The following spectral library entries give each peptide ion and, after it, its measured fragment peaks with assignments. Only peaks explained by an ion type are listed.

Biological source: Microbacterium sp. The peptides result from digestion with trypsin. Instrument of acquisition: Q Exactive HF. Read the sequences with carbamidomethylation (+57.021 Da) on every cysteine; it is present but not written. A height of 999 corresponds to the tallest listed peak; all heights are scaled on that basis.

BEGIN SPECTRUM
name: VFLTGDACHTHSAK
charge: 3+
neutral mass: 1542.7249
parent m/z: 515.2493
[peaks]
110.072 28 "imm(H)",
120.081 999 "imm(F)",
129.102 131 "y1-H2O",
130.086 64 "y1-NH3",
147.113 141 "y1",
159.077 21 "int(TG)",
187.144 173 "int(LT-CO)",
200.139 28 "y2-H2O",
215.139 147 "int(LT)",
218.150 75 "y2",
219.149 851 "a2",
233.165 170 "int(FL-CO)",
244.093 25 "int(GDA)",
247.143 380 "b2",
261.159 66 "int(FL)",
274.103 61 "int(TGD)",
305.182 156 "y3",
345.139 28 "int(TGDA)",
387.190 18 "int(LTGD)",
442.241 88 "y4",
533.232 19 "y10-H2O 2+",
542.237 28 "y10 2+",
543.288 96 "y5",
583.752 36 "y11-H2O 2+",
592.759 183 "y11 2+",
640.300 25 "y12-H2O 2+",
649.303 75 "y12 2+",
680.345 79 "y6",
840.381 84 "y7",
911.413 84 "y8",
1026.451 22 "y9",
1083.465 141 "y10",
1184.514 73 "y11"
END SPECTRUM
Conf.: 0.99